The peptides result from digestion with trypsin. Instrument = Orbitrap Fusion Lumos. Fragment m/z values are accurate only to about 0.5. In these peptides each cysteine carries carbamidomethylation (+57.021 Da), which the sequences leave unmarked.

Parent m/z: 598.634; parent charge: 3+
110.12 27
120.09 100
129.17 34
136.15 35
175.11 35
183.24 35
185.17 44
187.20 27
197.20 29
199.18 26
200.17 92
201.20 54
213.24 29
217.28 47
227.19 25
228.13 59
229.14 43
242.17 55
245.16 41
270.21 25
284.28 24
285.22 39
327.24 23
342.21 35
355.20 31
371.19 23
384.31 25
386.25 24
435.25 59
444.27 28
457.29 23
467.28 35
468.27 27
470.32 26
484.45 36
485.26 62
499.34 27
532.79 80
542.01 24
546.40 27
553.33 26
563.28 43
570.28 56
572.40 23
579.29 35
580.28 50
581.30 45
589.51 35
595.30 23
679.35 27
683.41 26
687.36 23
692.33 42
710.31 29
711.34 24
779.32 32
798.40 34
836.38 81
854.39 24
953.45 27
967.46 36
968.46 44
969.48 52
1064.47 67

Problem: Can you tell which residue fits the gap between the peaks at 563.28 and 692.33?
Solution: The gap amounts to 129.05; the matching residue is glutamate (E) at residue mass 129.04.

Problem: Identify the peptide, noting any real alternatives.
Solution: GALLDLFPMGSEQPYR
Posterior probability: 99%

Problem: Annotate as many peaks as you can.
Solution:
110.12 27 none
120.09 100 Imm-F
129.17 34 b2
136.15 35 Imm-Y
175.11 35 y1
183.24 35 none
185.17 44 none
187.20 27 none
197.20 29 none
199.18 26 none
200.17 92 none
201.20 54 none
213.24 29 none
217.28 47 none
227.19 25 none
228.13 59 none
229.14 43 none
242.17 55 b3
245.16 41 none
270.21 25 none
284.28 24 none
285.22 39 none
327.24 23 a4
342.21 35 none
355.20 31 b4
371.19 23 none
384.31 25 none
386.25 24 none
435.25 59 y3
444.27 28 none
457.29 23 none
467.28 35 none
468.27 27 none
470.32 26 b5
484.45 36 y8^2+
485.26 62 none
499.34 27 b10-H2O^2+
532.79 80 y9^2+
542.01 24 none
546.40 27 none
553.33 26 none
563.28 43 y4
570.28 56 none
572.40 23 none
579.29 35 none
580.28 50 none
581.30 45 none
589.51 35 none
595.30 23 none
679.35 27 none
683.41 26 none
687.36 23 none
692.33 42 y5
710.31 29 none
711.34 24 none
779.32 32 y6
798.40 34 none
836.38 81 y7
854.39 24 none
953.45 27 none
967.46 36 y8
968.46 44 none
969.48 52 none
1064.47 67 y9

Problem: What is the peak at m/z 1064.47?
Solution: The peak at m/z 1064.47 comes from y9, that is, the last 9 residues (PMGSEQPYR), charge 1+.

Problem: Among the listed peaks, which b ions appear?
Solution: b2, b3, b4 and b5.